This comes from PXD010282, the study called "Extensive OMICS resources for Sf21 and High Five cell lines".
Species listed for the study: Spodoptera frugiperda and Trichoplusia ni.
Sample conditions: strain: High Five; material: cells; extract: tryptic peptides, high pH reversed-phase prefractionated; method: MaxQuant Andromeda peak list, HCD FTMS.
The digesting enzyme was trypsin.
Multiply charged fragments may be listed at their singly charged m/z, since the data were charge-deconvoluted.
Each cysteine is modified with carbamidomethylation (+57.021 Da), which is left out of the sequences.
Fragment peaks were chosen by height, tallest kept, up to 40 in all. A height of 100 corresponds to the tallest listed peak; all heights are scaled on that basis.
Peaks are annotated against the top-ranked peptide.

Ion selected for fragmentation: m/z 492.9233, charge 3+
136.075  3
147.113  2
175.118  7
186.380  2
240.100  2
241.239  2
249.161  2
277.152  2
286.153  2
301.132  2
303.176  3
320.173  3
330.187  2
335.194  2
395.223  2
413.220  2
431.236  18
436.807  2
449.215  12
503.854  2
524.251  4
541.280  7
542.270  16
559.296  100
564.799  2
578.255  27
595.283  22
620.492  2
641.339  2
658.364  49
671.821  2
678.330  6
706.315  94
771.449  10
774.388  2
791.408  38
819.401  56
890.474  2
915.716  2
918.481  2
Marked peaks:
559.296 → y4
706.315 → b5
819.401 → b6
658.364 → y5
791.408 → a6
578.255 → b4
431.236 → y3
542.270 → y4-NH3
449.215 → b3
771.449 → y6
175.118 → y1
136.075 → immonium Y
320.173 → b2
303.176 → y2
286.153 → y2-NH3
641.339 → y5-NH3
Peptide call: RYEEQLVQQQR - 99%
Mods: none
Theoretical neutral mass: 1475.7481 Da
Matched intensity: 84%
Bond coverage: 9 of 10
Taxon: Trichoplusia ni
Observed mass: 1475.748 Da